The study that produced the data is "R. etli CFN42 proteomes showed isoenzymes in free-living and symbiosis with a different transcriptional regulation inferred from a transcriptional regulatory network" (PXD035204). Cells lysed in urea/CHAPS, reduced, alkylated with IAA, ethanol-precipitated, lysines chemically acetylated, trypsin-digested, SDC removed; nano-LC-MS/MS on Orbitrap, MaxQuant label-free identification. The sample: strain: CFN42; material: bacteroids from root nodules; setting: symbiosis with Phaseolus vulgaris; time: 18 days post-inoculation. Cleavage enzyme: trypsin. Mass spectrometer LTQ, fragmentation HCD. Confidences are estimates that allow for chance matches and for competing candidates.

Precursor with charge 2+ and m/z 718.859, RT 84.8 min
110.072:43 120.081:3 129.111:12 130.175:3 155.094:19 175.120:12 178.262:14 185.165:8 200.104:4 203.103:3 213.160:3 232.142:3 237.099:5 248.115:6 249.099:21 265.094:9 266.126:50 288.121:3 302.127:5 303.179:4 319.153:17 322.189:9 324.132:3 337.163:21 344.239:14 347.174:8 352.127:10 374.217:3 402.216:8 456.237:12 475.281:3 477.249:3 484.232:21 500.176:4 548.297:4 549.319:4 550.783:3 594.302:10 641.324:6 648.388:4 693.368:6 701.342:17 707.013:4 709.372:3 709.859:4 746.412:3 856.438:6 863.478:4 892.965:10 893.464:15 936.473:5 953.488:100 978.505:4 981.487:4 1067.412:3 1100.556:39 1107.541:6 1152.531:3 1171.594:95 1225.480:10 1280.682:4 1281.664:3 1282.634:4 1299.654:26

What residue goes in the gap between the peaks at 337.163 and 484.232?
Peak-to-peak difference 147.069; matches phenylalanine (F), residue mass 147.068.

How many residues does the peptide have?
13 residues in total.

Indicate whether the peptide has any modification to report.
None to report.

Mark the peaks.
175.12 → y1
232.14 → y2
303.18 → y3
374.22 → y4
594.30 → y6
693.37 → y7
856.44 → y8
953.49 → y9
477.25 → y9^2
1100.56 → y10
550.78 → y10^2
1171.59 → y11
1299.65 → y12
266.13 → b2
337.16 → b3
484.23 → b4
1282.63 → y12-NH3
248.12 → b2-H2O
249.10 → b2-NH3
319.15 → b3-H2O
456.24 → a4
709.86 → precursor-H2O^2
200.10 → internal QA
347.17 → internal QAF
110.07 → H immonium
120.08 → F immonium

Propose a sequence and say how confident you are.
1) HQAFPYVGYAAGR (confident)

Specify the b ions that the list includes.
b2, b3 and b4.

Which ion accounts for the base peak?
The peak at m/z 953.488 is assigned to y9, which represents the last 9 residues (PYVGYAAGR), charge 1+.

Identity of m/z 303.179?
Peak at m/z 303.179, assigned y3: the last 3 residues (AGR), charge 1+.

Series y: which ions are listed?
y1, y2, y3, y4, y6, y7, y8, y9, y10, y11 and y12.